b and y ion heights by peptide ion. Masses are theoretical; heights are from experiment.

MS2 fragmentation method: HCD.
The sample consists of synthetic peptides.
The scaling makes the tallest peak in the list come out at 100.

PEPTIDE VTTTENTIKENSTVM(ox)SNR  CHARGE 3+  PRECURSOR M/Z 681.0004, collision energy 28
175.119	1	y1
201.123	32	b2
311.652	3	y5++
362.176	2	y6++
376.194	5	y3
405.692	1	y7++
523.229	15	y4
532.261	2	b5
559.290	3	b10++
591.283	13	y10++
622.298	11	y5
647.825	7	y11++
659.828	2	b12++
698.348	8	y12++
723.345	10	y6
747.352	3	b7
755.370	25	y13++
810.377	8	y7
819.891	24	y14++
860.436	2	b8
870.415	38	y15++
920.939	100	y16++
924.420	7	y8
971.463	33	y17++
1053.463	8	y9
1117.573	1	b10
1181.558	5	y10

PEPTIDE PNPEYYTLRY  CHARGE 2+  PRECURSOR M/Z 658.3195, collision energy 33
182.081	19	y1
212.103	45	b2
338.182	3	y2
451.266	4	y3
552.314	15	y4
552.772	18	y8++
601.262	2	b5
715.377	23	y5
764.325	3	b6
878.441	43	y6
1007.483	17	y7
1104.536	100	y8
1218.579	8	y9

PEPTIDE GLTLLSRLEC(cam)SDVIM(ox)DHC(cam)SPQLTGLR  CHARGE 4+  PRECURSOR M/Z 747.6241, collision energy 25
171.113	11	b2
272.160	15	b3
345.224	3	y3
371.235	3	b7++
385.245	6	b4
392.737	2	y7++
446.272	5	y4
498.329	5	b5
584.798	2	y10++
668.969	5	y17+++
673.343	3	b12++
715.829	9	y12++
741.462	3	b7
767.694	2	b20+++
772.371	12	y13++
784.468	2	y7
801.712	6	y20+++
821.906	12	y14++
830.723	60	y21+++
854.546	2	b8
868.417	100	y22+++
879.419	9	y15++
906.112	60	y23+++
922.935	14	y16++
939.795	80	y24+++
983.588	5	b9
1002.950	12	y17++
1031.530	2	y9
1067.472	3	y18++
1102.511	2	b19++
1345.678	3	b12

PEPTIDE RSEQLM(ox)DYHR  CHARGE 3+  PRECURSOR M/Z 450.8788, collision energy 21
175.119	12	y1
238.124	25	y3++
307.666	25	b5++
312.178	25	y2
369.155	25	y5++
381.184	25	b6++
425.697	25	y6++
475.241	25	y3
501.242	100	b4
590.268	88	y4
614.326	62	b5
737.304	50	y5
876.388	12	b7

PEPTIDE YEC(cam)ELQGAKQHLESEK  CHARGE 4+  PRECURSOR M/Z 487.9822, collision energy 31
147.113	50	y1
276.155	14	y2
293.113	33	b2
363.187	40	y3
371.690	9	y6++
376.200	4	y10+++
453.144	18	b3
456.581	7	y12+++
492.230	35	y4
499.767	14	y8++
535.285	14	y9++
552.939	20	y14+++
563.796	100	y10++
582.186	15	b4
605.314	38	y5
627.826	26	y11++
684.367	42	y12++
742.373	36	y6
748.889	26	y13++
870.432	20	y7

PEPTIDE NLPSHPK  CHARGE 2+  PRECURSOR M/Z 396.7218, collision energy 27
147.113	2	y1
228.134	13	b2
244.166	8	y2
283.158	15	y5++
339.700	2	y6++
381.224	5	y3
468.257	4	y4
565.309	100	y5

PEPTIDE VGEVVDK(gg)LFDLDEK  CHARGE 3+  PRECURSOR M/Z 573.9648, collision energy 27
147.113	8	y1
157.097	29	b2
276.155	25	y2
286.140	50	b3
383.685	8	y6++
385.208	30	b4
391.182	17	y3
421.224	2	b7++
440.227	2	y7++
477.766	2	b8++
484.277	11	b5
504.266	22	y4
551.301	1	b9++
561.295	17	y8++
599.304	8	b6
608.814	2	b10++
618.809	27	y9++
619.293	67	y5
668.343	46	y10++
717.877	30	y11++
766.362	99	y6
782.399	24	y12++
810.909	100	y13++
841.441	14	b7
879.446	38	y7
954.525	10	b8
1121.584	6	y8
1236.611	20	y9
1335.679	6	y10

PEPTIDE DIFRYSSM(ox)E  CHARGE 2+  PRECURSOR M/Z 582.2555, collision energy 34
148.060	100	y1
229.118	62	b2
295.096	56	y2
348.179	2	b5++
376.187	3	b3
382.128	18	y3
391.695	3	b6++
469.160	3	y4
632.223	3	y5
695.351	22	b5
782.383	51	b6
788.324	25	y6
869.415	58	b7
935.393	71	y7
1016.451	18	b8